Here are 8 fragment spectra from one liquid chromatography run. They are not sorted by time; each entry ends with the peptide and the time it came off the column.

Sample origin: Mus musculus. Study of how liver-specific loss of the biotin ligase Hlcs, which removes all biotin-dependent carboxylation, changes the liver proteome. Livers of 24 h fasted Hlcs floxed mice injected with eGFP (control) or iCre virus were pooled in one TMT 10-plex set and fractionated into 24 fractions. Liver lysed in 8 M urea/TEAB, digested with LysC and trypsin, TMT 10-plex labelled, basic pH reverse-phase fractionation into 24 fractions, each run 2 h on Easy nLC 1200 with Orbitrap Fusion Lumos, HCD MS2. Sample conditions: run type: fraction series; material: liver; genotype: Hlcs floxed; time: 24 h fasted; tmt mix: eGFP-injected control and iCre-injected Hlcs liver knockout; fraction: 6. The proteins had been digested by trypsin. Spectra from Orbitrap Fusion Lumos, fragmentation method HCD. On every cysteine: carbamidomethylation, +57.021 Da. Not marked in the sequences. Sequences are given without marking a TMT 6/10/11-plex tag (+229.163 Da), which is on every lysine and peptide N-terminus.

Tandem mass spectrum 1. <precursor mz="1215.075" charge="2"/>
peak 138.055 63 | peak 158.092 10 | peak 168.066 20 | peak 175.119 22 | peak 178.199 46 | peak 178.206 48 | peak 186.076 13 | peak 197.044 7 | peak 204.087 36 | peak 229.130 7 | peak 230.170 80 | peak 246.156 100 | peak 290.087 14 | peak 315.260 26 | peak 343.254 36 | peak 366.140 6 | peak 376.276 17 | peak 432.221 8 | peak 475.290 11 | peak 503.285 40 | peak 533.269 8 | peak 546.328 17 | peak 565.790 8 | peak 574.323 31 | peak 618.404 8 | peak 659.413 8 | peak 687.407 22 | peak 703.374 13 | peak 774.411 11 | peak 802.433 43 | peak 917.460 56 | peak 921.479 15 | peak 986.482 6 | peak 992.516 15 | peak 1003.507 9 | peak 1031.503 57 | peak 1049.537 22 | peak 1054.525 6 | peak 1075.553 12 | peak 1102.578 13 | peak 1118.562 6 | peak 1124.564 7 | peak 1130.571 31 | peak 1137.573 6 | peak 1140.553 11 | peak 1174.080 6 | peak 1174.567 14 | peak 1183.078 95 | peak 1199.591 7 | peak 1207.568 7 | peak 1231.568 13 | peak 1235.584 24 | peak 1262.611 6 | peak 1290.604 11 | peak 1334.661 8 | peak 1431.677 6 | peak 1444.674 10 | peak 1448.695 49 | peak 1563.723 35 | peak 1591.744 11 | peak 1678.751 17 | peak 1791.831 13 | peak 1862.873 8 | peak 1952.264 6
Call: ICALDDNVCM[Oxidation]AFAGLTADAR (confidence 99%)
Marked peaks: 246.16 is y2; 1183.08 is p-CH4SO++; 230.17 is cleaved tag; 1031.50 is b7; 917.46 is b6; 1448.70 is y14-CH4SO; 802.43 is b5; 503.29 is b2; 343.25 is b1; 1563.72 is y15-CH4SO; 1130.57 is b8; 574.32 is b3; 315.26 is a1; 1235.58 is y12-CH4SO; 175.12 is y1; 687.41 is b4; 1678.75 is y16-CH4SO; 546.33 is a3; 992.52 is y10; 921.48 is y9; 1791.83 is y17-CH4SO; 1102.58 is a8; 703.37 is y7; 1075.55 is y11-CH4SO; 1290.60 is b9; 774.41 is y8; 1591.74 is b12-CH4SO; 475.29 is a2; 158.09 is y1-NH3; 1444.67 is b11-CH4SO; 1003.51 is a7; 1862.87 is y18-CH4SO; 1334.66 is y13-CH4SO; 432.22 is y4; 533.27 is y5; 659.41 is a4; 229.13 is y2-NH3; 1262.61 is a9
RT (min): 71.6

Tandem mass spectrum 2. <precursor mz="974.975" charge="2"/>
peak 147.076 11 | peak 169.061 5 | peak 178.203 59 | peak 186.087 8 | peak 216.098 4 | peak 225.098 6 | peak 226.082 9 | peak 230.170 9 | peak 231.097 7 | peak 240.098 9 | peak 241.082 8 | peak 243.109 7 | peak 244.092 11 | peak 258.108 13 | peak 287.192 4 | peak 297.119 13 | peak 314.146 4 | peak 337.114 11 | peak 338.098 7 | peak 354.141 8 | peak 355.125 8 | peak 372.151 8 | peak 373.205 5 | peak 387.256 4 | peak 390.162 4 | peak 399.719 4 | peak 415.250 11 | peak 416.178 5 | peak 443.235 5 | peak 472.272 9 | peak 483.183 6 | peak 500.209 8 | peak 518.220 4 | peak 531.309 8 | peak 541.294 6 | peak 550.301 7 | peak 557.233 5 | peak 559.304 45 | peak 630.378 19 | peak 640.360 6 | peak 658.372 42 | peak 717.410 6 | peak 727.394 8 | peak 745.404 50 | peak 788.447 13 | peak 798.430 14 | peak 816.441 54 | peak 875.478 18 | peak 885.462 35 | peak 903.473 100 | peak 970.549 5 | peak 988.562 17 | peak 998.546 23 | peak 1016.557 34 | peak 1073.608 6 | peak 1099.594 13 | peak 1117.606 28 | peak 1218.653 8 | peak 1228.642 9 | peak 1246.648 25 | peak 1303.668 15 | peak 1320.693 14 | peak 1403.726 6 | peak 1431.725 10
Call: GQGSVSASITEGQQNEQ (confidence 99%)
Marked peaks: 903.47 is b8; 816.44 is b7; 745.40 is b6; 559.30 is b4; 658.37 is b5; 885.46 is b8-H2O; 1016.56 is b9; 1117.61 is b10; 1246.65 is b11; 998.55 is b9-H2O; 630.38 is a5; 875.48 is a8; 988.56 is a9; 1303.67 is b12; 798.43 is b7-H2O; 258.11 is y2-H2O; 788.45 is a7; 1099.59 is b10-H2O; 147.08 is y1; 415.25 is b2; 244.09 is int(NE); 1431.73 is b13; 230.17 is cleaved tag; 472.27 is b3; 226.08 is int(NE-H2O); 1228.64 is b11-H2O; 1218.65 is a11; 500.21 is y4-H2O; 531.31 is a4; 186.09 is int(QG); 372.15 is y3-H2O; 727.39 is b6-H2O; 243.11 is int(QN); 231.10 is int(TE); 541.29 is b4-H2O; 717.41 is a6; 1403.73 is a13; 640.36 is b5-H2O; 416.18 is int(TEGQ); 373.21 is int(ASIT); 314.15 is int(GQQ); 387.26 is a2; 287.19 is b1; 390.16 is y3; 216.10 is int(NE-CO); 518.22 is y4
RT (min): 37.0

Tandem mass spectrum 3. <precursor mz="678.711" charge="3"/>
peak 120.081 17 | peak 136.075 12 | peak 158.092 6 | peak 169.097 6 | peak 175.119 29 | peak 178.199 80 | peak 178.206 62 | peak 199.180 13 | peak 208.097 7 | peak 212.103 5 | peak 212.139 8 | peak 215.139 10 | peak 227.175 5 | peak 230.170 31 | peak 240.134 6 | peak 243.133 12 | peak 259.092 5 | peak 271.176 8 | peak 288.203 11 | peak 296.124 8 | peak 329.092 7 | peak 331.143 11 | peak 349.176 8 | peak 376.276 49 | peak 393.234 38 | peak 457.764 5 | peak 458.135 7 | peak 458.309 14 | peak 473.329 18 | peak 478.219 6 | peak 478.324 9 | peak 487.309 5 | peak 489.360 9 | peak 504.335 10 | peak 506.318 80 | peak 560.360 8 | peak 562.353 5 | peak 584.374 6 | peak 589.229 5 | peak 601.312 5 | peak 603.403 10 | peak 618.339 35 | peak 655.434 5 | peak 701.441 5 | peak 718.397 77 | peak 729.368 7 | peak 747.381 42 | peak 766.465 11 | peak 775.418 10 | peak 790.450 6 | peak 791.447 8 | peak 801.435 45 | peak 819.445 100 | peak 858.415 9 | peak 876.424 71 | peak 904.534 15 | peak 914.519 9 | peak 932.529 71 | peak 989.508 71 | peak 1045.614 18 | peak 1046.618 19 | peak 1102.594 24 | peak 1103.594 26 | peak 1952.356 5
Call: YLPDTLLLEECGLLR (confidence 99%)
Marked peaks: 819.45 is b5; 506.32 is b2; 718.40 is b4; 876.42 is y7; 989.51 is y8; 932.53 is b6; 801.44 is b5-H2O; 747.38 is y6; 393.23 is b1; 618.34 is y5; 230.17 is cleaved tag; 175.12 is y1; 1103.59 is y9 iso1; 1102.59 is y9; 1046.62 is b7 iso1; 1045.61 is b7; 904.53 is a6; 458.31 is y4; 199.18 is int(LL-CO); 136.08 is Y immonium; 243.13 is int(LE); 288.20 is y2; 331.14 is int(CGL); 215.14 is int(TL); 858.42 is y7-H2O; 478.32 is a2; 914.52 is b6-H2O; 791.45 is a5; 271.18 is y2-NH3; 729.37 is y6-H2O; 158.09 is y1-NH3; 259.09 is int(EE); 601.31 is y5-NH3; 227.18 is int(LL)
RT (min): 74.9

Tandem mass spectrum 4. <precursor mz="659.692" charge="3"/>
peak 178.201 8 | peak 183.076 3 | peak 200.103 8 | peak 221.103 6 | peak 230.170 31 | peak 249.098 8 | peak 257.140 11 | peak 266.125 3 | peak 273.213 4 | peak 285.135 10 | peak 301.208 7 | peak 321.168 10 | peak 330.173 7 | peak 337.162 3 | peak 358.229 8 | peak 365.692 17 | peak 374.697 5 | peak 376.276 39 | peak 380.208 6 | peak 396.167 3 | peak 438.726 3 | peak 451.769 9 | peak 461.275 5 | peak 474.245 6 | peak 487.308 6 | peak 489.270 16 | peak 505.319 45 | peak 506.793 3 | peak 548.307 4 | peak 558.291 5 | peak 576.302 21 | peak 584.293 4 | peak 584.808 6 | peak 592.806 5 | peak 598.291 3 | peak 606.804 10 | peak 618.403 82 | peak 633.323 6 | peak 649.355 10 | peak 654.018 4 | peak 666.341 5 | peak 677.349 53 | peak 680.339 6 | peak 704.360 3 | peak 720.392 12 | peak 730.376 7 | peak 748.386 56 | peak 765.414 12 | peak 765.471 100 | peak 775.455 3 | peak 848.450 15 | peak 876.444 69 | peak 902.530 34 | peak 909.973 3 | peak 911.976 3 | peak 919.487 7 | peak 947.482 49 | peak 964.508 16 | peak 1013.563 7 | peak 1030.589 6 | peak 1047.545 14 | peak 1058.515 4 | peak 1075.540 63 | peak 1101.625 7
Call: AGMSTAQAQHFLEK (confidence 99%)
Marked peaks: 765.47 is y4; 618.40 is y3; 876.44 is b7; 1075.54 is b9; 748.39 is b6; 677.35 is b5; 947.48 is b8; 505.32 is y2; 376.28 is y1; 902.53 is y5; 230.17 is cleaved tag; 576.30 is b4; 489.27 is b3; 848.45 is a7; 1047.55 is a9; 720.39 is a6; 257.14 is int(HF-CO); 606.80 is b10++; 285.14 is int(HF); 649.36 is a5; 451.77 is y5++; 200.10 is int(AQ); 358.23 is b2; 1013.56 is y6-NH3; 301.21 is b1; 730.38 is b6-H2O; 919.49 is a8; 1101.63 is y7; 680.34 is b11++; 1030.59 is y6; 487.31 is y2-H2O; 461.28 is a3; 558.29 is b4-H2O; 654.02 is p-NH3+++; 548.31 is a4; 1058.52 is b9-NH3; 273.21 is a1; 506.79 is y6-H2O++; 266.13 is int(QH); 598.29 is b10-NH3++; 337.16 is int(AQH)
RT (min): 53.8

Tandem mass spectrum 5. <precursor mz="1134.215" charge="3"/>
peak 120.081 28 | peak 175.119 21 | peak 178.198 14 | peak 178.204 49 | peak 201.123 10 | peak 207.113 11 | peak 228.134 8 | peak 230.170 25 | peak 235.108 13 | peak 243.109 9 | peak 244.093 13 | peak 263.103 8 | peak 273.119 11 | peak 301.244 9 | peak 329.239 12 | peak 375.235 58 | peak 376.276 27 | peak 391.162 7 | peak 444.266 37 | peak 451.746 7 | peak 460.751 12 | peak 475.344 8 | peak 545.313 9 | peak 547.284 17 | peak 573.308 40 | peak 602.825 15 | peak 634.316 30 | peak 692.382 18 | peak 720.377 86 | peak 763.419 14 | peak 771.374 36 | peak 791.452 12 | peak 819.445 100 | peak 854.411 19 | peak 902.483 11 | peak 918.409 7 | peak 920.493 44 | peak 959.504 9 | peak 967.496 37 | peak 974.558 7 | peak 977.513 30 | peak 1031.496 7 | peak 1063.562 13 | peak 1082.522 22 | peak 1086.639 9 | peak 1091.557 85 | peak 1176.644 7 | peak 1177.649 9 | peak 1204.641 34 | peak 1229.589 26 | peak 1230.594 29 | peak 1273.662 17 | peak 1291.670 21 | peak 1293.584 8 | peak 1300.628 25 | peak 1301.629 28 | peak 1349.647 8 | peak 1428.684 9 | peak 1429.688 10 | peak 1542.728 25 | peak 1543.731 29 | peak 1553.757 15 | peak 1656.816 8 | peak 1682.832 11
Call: VDEFVTGNLSFDQINQAFDLM[Oxidation]HSGDSIR (confidence 99%)
Marked peaks: 819.45 is b5; 720.38 is b4; 1091.56 is b8; 375.24 is y3; 920.49 is b6; 573.31 is b3; 967.50 is y9-CH4SO; 444.27 is b2; 771.37 is y7; 1204.64 is b9; 634.32 is y6; 977.51 is b7; 1230.59 is y11-CH4SO iso1; 1543.73 is y14-CH4SO iso1; 120.08 is F immonium; 1301.63 is y12-CH4SO iso1; 1229.59 is y11-CH4SO; 230.17 is cleaved tag; 1542.73 is y14-CH4SO; 1300.63 is y12-CH4SO; 1082.52 is y10-CH4SO; 1291.67 is b10; 175.12 is y1; 854.41 is y8-CH4SO; 692.38 is a4; 547.28 is y5; 1273.66 is b10-H2O; 1553.76 is b12; 235.11 is int(SF); 1063.56 is a8; 244.09 is int(DQ); 329.24 is b1; 791.45 is a5; 902.48 is b6-H2O; 207.11 is int(SF-CO); 273.12 is int(TGN); 201.12 is int(VT); 1429.69 is y13-CH4SO iso1; 301.24 is a1; 959.50 is b7-H2O; 1428.68 is y13-CH4SO; 1177.65 is a9 iso1; 545.31 is a3; 243.11 is int(NQ); 1293.58 is y11; 263.10 is int(FD); 228.13 is int(NL); 918.41 is y8; 1031.50 is y9; 391.16 is int(FDQ); 1176.64 is a9
RT (min): 72.8

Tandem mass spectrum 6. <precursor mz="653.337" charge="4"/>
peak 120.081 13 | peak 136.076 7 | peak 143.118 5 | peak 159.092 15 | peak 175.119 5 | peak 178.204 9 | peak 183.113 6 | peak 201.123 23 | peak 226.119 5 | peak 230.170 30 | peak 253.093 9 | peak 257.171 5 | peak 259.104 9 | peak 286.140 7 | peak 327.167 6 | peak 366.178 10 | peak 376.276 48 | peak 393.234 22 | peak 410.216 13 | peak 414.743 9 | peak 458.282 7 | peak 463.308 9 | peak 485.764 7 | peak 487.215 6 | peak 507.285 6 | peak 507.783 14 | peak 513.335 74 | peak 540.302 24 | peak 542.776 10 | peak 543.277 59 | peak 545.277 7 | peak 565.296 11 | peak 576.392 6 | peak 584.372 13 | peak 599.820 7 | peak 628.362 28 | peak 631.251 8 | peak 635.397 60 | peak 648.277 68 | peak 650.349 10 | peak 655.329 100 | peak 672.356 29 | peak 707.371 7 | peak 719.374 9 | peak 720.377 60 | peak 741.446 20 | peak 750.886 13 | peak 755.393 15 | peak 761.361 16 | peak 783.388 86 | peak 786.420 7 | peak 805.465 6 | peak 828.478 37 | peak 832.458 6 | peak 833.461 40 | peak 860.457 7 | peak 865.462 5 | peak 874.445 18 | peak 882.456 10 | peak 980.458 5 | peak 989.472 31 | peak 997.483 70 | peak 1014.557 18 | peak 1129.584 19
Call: YFDQVDISNGLDWSLDHK (confidence 99%)
Marked peaks: 655.33 is b3; 783.39 is b4; 513.34 is y2; 997.48 is b6; 376.28 is y1; 828.48 is y5; 230.17 is cleaved tag; 628.36 is y3; 540.30 is b2; 201.12 is int(IS); 393.23 is b1; 741.45 is y4; 1129.58 is y7; 1014.56 is y6; 159.09 is W immonium; 755.39 is a4; 507.78 is y6++; 750.89 is y11++; 120.08 is F immonium; 565.30 is y7++; 650.35 is y9++; 882.46 is b5; 366.18 is int(LDH); 414.74 is y5++; 253.09 is int(DH); 259.10 is int(SNG); 286.14 is int(GLD); 707.37 is y10++; 136.08 is Y immonium; 183.11 is int(IS-H2O); 257.17 is y2++; 980.46 is b6-NH3
Further peaks fit a co-eluting peptide: IDFDLHDLIPSCER (3+), giving 175.12 is y1; 458.28 is b2; 648.28 is y5; 720.38 is b4; 761.36 is y6; 833.46 is b5; 874.45 is y7; 989.47 is y8
RT (min): 69.6

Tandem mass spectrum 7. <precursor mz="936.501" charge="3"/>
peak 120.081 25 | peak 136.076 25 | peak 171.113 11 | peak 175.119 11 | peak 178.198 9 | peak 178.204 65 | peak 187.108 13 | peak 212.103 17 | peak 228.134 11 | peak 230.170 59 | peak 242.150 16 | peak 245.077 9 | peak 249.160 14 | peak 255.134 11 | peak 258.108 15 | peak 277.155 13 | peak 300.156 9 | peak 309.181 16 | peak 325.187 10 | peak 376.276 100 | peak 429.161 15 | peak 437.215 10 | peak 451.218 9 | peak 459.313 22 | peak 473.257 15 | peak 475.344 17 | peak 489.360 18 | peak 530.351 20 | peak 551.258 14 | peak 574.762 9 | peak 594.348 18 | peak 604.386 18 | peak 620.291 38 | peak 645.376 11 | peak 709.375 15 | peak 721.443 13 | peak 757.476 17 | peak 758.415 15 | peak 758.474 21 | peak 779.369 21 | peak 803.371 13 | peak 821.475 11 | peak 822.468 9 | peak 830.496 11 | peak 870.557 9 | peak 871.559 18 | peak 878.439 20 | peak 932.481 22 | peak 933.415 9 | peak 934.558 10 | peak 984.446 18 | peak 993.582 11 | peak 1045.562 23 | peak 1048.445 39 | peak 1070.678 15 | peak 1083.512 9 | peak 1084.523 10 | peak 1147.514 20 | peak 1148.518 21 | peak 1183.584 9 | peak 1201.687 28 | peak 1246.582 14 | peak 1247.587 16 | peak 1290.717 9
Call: QDM[Oxidation]PSEDVVSLQVSLINLAM[Oxidation]K (confidence 99%)
Marked peaks: 376.28 is y1; 230.17 is cleaved tag; 1048.45 is b7; 620.29 is b3; 459.31 is y2-CH4SO; 1148.52 is b8 iso1; 530.35 is y3-CH4SO; 1147.51 is b8; 984.45 is b7-CH4SO; 594.35 is y3; 757.48 is y5-CH4SO; 1247.59 is b9 iso1; 429.16 is int(PSED); 1070.68 is y8-CH4SO; 473.26 is b2; 1246.58 is b9; 821.48 is y5; 934.56 is y6; 1084.52 is b8-CH4SO iso1; 870.56 is y6-CH4SO; 1083.51 is b8-CH4SO; 933.42 is b6
RT (min): 74.6

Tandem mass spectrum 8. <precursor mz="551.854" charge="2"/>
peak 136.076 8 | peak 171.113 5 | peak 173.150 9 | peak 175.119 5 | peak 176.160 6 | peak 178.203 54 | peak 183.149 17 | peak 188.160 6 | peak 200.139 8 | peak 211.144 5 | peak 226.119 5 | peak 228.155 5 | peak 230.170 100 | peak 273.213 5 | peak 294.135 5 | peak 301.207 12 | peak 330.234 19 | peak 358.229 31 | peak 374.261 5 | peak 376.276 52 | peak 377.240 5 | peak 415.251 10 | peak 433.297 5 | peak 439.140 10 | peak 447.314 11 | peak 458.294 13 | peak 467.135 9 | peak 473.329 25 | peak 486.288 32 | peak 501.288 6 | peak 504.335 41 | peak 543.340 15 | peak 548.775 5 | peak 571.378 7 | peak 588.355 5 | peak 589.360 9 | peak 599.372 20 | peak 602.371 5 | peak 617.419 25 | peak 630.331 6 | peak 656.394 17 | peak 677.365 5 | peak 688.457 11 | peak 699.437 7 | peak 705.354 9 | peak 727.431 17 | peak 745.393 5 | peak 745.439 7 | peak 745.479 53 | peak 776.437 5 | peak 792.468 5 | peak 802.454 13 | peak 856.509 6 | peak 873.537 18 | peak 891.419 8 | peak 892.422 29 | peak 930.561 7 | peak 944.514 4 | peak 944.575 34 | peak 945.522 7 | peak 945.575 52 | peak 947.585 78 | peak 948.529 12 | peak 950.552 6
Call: QGALGAK (confidence 99%)
Marked peaks: 230.17 is cleaved tag; 745.48 is y6; 376.28 is y1; 504.34 is y3; 486.29 is b3; 358.23 is b1; 617.42 is y4; 599.37 is b4; 330.23 is a1; 656.39 is b5; 727.43 is b6; 543.34 is p-NH3++; 458.29 is a3; 688.46 is y5; 447.31 is y2; 415.25 is b2; 699.44 is a6; 571.38 is a4
RT (min): 30.2